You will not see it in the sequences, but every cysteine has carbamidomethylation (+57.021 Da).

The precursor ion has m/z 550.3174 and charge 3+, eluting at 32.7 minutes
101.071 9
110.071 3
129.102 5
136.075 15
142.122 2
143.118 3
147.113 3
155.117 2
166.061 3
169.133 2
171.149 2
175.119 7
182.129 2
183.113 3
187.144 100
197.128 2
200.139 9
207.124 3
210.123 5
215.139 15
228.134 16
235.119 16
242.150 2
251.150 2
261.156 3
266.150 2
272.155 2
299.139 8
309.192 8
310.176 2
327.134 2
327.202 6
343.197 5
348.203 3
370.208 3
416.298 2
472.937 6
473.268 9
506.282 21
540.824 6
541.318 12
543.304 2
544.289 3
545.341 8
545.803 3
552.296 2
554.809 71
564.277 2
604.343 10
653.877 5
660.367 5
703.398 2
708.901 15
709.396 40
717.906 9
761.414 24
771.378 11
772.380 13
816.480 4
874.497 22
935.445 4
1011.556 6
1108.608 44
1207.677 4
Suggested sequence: TIQVVPHITDEIKR - confident
Modifications: none
Chemical formula: C73H125N21O22
Theoretical neutral mass: 1647.9308 Da
Precursor error: -0.3 ppm
Source protein: CTP synthase (pyrG, A0A2A6EDT4)
Position in protein: 113-126
Residues whose order the peaks leave open: T1-I2, I12-K13
Explained peaks: Imm-Q 101.071; Imm-H 110.071; y(1) 175.119; a(2) 187.144; b(2)-H2O 197.128; y(3)-NH3++ 200.139; int PH-CO 207.124; b(2) 215.139; int QV 228.134; int PH 235.119; int IQ 242.150; int HI 251.150; int QVV 327.202; b(3) 343.197; int PHI 348.203; y(3) 416.298; y(8)++ 506.282; b(10)-NH3++ 544.289; y(4) 545.341; y(9)-H2O++ 545.803; y(9)++ 554.809; int PHITD 564.277; y(10)++ 604.343; y(11)++ 653.877; y(5) 660.367; y(12)-H2O++ 708.901; y(12)-NH3++ 709.396; y(12)++ 717.906; y(6) 761.414; y(7) 874.497; y(8) 1011.556; y(9) 1108.608; y(10) 1207.677

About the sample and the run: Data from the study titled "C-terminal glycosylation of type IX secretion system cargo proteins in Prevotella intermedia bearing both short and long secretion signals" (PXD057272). Taxon: Prevotella intermedia ATCC 25611 = DSM 20706. The study characterises C-terminal glycosylation and signal cleavage of type IX secretion system cargo proteins in Prevotella intermedia, which carry short or long C-terminal signal domains. Membrane and outer membrane vesicle fractions were partially deglycosylated, separated by SDS-PAGE into gel segments and analysed by LC-MS/MS; culture fluid proteins below 10 kDa were analysed to locate cleavage sites. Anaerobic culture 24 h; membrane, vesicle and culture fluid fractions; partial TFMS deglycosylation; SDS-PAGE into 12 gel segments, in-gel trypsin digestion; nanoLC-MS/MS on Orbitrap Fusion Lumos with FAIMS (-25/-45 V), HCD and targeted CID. The proteins underwent trypsin digestion. Acquisition was done on Orbitrap Fusion Lumos.